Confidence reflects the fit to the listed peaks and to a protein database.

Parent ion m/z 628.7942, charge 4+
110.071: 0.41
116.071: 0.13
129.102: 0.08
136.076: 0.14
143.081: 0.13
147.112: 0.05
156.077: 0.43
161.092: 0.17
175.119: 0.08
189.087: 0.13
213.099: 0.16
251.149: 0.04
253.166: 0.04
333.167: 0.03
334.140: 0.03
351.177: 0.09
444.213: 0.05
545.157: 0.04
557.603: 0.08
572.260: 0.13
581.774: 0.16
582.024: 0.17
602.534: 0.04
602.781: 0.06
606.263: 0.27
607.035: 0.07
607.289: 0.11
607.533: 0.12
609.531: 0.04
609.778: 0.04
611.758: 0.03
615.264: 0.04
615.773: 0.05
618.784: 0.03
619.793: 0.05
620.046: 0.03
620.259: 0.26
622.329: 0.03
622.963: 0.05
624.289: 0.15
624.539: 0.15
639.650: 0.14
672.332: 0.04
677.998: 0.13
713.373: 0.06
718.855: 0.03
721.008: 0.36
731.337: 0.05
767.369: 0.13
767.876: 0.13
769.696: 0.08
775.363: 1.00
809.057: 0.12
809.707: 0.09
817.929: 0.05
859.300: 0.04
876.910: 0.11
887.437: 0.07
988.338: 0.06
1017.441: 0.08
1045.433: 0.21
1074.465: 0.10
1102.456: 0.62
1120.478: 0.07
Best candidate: STYEDKASRERPEYLDHMER
Reliability: probable
Calculated monoisotopic mass: 2511.1448 Da | Mass error: +1.1 ppm | Intensity explained: 44% | Bond coverage: 8 of 19 | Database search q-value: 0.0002 | Protein's organism: Akkermansia muciniphila | Observed mass: 2511.148 Da | Order not fixed by the main ion series: K6-E13, Y14-D16, H17-E19
Interpreted peaks: {"b13^2": 775.363, "imm H": 110.071, "y17^3": 721.008, "a2": 161.092, "y18^4 M+1": 582.024, "y18^4": 581.774, "precursor-18^4": 624.289, "precursor-17^4": 624.539, "imm Y": 136.076, "y15^3": 639.650, "y4": 572.260, "b2": 189.087, "y16^3": 677.998, "y19^4 M+1": 607.289, "y8-18": 1074.465, "y1": 175.119, "y19^4": 607.035, "b3-18": 334.140}

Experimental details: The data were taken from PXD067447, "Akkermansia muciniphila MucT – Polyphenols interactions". The specimen is from Akkermansia muciniphila ATCC BAA-835. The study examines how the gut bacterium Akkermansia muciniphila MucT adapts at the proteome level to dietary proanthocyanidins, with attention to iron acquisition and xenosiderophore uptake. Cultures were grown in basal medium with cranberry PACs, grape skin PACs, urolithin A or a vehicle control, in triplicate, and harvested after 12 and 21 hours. Sample details: strain: MucT (ATCC BAA-835); material: cells; medium: basal medium; treatment: vehicle control; time: 12 h. The peptides result from digestion with trypsin. Recorded with HCD fragmentation (instrument: Orbitrap Exploris 480).